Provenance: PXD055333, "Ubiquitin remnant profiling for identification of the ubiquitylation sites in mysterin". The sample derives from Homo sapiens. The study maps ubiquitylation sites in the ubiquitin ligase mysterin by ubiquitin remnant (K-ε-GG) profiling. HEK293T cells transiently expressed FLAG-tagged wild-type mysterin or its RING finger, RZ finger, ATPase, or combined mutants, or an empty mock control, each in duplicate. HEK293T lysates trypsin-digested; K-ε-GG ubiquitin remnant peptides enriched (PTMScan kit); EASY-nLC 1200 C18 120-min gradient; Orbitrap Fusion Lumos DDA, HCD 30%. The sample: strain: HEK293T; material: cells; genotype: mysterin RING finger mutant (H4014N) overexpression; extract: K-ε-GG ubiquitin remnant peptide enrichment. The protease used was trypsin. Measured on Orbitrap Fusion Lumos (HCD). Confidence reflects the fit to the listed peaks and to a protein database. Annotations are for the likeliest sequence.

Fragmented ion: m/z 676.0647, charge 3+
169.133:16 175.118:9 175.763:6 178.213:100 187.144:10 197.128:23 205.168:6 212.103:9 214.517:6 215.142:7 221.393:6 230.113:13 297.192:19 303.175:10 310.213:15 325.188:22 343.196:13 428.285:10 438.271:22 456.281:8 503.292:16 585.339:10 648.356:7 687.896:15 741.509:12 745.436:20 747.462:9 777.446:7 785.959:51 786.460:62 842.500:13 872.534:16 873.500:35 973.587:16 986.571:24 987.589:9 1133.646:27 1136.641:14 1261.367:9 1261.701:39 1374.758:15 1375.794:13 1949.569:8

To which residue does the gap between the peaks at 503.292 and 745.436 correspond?
A difference of 242.144 is observed; it matches lysine (K) with a diglycine remnant of ubiquitin, residue mass 242.138.

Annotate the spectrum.
169.13 → int. PV-CO
175.12 → y1
197.13 → int. PV
212.10 → b3-H2O
230.11 → b3
303.18 → y2
310.21 → int. LPV
325.19 → b4-H2O
343.20 → b4
428.29 → a5
438.27 → b5-H2O
456.28 → b5
503.29 → y4
585.34 → int. PVIQF
687.90 → y10^2+
745.44 → y5
747.46 → b8-H2O
777.45 → y12-NH3^2+
785.96 → y12^2+
786.46 → y12^2+ isotope
842.50 → y13^2+
873.50 → y6
986.57 → y7
1133.65 → y8
1261.70 → y9
1374.76 → y10

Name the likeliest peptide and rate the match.
AGTLLPVIQFLQK(gg)SIQR
P(correct): 0.99

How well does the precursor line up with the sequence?
m/z (calc) = 676.0651; error = -0.6 ppm.